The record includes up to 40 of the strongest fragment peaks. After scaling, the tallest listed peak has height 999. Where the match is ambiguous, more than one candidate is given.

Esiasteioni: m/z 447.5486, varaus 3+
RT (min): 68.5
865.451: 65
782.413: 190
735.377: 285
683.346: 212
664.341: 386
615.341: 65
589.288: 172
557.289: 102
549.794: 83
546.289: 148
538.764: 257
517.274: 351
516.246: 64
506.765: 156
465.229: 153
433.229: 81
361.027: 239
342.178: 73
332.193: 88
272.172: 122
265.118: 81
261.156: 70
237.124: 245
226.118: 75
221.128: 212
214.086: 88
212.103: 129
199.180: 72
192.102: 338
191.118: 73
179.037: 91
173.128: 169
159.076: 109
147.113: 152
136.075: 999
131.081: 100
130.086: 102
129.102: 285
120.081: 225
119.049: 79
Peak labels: {"immonium F": 120.081, "y(1)-H2O": 129.102, "y(1)-NH3": 130.086, "y(2) 2+": 131.081, "immonium Y": 136.075, "y(1)": 147.113, "a(2)": 237.124, "y(2)": 261.156, "b(2)": 265.118, "y(3)": 332.193, "y(6) 2+": 342.178, "y(8)-CH4SO 2+": 433.229, "y(8) 2+": 465.229, "y(9)-CH4SO 2+": 506.765, "y(9) 2+": 538.764, "y(5)": 546.289, "y(10)-CH4SO 2+": 557.289, "y(10) 2+": 589.288, "y(6)": 683.346, "y(7)": 782.413, "y(8)-CH4SO": 865.451}
Leading candidate: YTFM(ox)VHVDANK [0.99]
PTMs: oxidation on M4; Precursor error: +0.7 ppm; Explained intensity: 57%; Backbone bonds with an ion: 9 of 10; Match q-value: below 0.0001; Precursor neutral mass: 1339.624 Da; Stretches of unproven order: V7-D8

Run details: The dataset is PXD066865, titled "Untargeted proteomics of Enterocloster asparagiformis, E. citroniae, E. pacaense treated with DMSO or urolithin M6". Conditions of this sample: material: cell lysate; treatment: vehicle (DMSO); time: 4 h. Enzymatic digestion was performed using trypsin. The peptides were measured on Orbitrap Fusion.